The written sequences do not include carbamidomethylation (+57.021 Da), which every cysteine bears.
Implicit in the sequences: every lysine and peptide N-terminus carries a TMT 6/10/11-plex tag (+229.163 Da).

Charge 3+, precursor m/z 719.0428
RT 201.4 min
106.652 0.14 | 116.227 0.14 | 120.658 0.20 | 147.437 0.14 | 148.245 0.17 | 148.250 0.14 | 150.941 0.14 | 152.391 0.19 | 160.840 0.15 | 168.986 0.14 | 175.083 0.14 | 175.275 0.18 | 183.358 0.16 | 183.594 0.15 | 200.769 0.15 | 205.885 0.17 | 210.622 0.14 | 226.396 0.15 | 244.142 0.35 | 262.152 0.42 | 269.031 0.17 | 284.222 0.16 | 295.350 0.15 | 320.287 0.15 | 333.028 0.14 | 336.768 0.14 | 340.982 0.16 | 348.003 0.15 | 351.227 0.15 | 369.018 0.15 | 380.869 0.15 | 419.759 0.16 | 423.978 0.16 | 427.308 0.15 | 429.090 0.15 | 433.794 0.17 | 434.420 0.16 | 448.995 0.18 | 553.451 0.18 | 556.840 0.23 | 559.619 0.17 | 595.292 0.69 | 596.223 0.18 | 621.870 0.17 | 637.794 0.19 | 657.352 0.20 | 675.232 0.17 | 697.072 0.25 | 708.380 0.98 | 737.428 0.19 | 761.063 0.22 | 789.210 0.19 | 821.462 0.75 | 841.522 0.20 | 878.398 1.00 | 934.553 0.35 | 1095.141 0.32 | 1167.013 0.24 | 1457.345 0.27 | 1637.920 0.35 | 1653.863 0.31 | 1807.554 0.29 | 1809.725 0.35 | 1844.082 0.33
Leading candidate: DSYLILETLPQEFDSR (90%)
PTMs: only the fixed ones | Chemical formula: C94[13C]4H152N21[15N]O32 | Monoisotopic mass: 2154.1048 Da | Error: +0.8 ppm | Share of listed intensity explained: 30% | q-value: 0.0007 | Taxon: Mytilus galloprovincialis | Measured neutral mass: 2154.107 Da
Peak labels:
106.652 0.14 (?) | 116.227 0.14 (?) | 120.658 0.20 (?) | 147.437 0.14 (?) | 148.245 0.17 (?) | 148.250 0.14 (?) | 150.941 0.14 (?) | 152.391 0.19 (?) | 160.840 0.15 (?) | 168.986 0.14 (?) | 175.083 0.14 (?) | 175.275 0.18 (?) | 183.358 0.16 (?) | 183.594 0.15 (?) | 200.769 0.15 (?) | 205.885 0.17 (?) | 210.622 0.14 (?) | 226.396 0.15 (?) | 244.142 0.35 (y2-H2O) | 262.152 0.42 (y2) | 269.031 0.17 (?) | 284.222 0.16 (?) | 295.350 0.15 (?) | 320.287 0.15 (?) | 333.028 0.14 (?) | 336.768 0.14 (?) | 340.982 0.16 (?) | 348.003 0.15 (?) | 351.227 0.15 (?) | 369.018 0.15 (?) | 380.869 0.15 (?) | 419.759 0.16 (?) | 423.978 0.16 (?) | 427.308 0.15 (?) | 429.090 0.15 (?) | 433.794 0.17 (?) | 434.420 0.16 (?) | 448.995 0.18 (?) | 553.451 0.18 (?) | 556.840 0.23 (?) | 559.619 0.17 (?) | 595.292 0.69 (b3) | 596.223 0.18 (?) | 621.870 0.17 (?) | 637.794 0.19 (?) | 657.352 0.20 (?) | 675.232 0.17 (?) | 697.072 0.25 (?) | 708.380 0.98 (b4) | 737.428 0.19 (?) | 761.063 0.22 (?) | 789.210 0.19 (?) | 821.462 0.75 (b5) | 841.522 0.20 (?) | 878.398 1.00 (y7) | 934.553 0.35 (b6) | 1095.141 0.32 (?) | 1167.013 0.24 (?) | 1457.345 0.27 (?) | 1637.920 0.35 (?) | 1653.863 0.31 (?) | 1807.554 0.29 (?) | 1809.725 0.35 (?) | 1844.082 0.33 (?)

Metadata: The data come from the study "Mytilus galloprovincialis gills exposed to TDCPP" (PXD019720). Material from Mytilus galloprovincialis was analysed. Conditions of this sample: run type: fraction series; material: gills; mixed conditions: control, solvent control (acetone) and TDCPP 10 µg/L at 7 and 28 days; extract: high pH reversed-phase peptide fraction; fraction: fraction 3. The peptides come from proteins digested with trypsin. The instrument used was LTQ Orbitrap Elite.